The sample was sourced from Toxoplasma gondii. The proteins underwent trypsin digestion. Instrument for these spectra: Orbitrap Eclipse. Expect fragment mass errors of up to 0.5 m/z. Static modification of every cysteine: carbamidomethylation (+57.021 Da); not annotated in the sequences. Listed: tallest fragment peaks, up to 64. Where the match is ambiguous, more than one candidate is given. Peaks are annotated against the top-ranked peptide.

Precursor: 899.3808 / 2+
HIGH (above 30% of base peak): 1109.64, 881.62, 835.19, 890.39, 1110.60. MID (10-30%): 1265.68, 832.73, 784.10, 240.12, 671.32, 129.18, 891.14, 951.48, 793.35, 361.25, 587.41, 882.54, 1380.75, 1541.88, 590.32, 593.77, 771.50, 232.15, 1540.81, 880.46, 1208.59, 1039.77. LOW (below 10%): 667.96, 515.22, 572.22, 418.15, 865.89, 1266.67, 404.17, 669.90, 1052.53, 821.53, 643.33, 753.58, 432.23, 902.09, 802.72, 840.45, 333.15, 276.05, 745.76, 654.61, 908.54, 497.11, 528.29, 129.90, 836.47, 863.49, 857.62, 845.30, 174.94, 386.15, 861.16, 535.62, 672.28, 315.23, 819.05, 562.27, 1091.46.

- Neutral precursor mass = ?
  Neutral mass: 1796.747 Da; formula: (m/z − 1.00728) × 2.

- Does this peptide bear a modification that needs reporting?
  None.

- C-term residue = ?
  Arginine, symbol R.

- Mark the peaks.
  y2+ = 232.15; y3+ = 361.25; y7+ = 793.35; y8+ = 880.46; y9+ = 951.48; y10+ = 1052.53; y11+ = 1109.64; y12+ = 1208.59; y13+ = 1265.68; y14+ = 1380.75; y15+ = 1540.81; y16++ = 835.19; b3+ = 418.15; b5+ = 590.32; b15++ = 784.10; y8-NH3+ = 863.49; y11-H2O+ = 1091.46; b2-H2O+ = 240.12; b4-H2O+ = 515.22; b5-H2O+ = 572.22; b6-H2O+ = 671.32; a5+ = 562.27; precursor-H2O++ = 890.39; y11+ M+1 = 1110.60; y13+ M+1 = 1266.67; y15+ M+1 = 1541.88

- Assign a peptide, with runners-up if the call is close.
  EKCDGVGTASSETDEGR [0.99]

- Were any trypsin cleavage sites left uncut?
  1, after K2.

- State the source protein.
  Perforin-like protein PLP1 (PLP1, S8F8Y9), residues 879 to 895.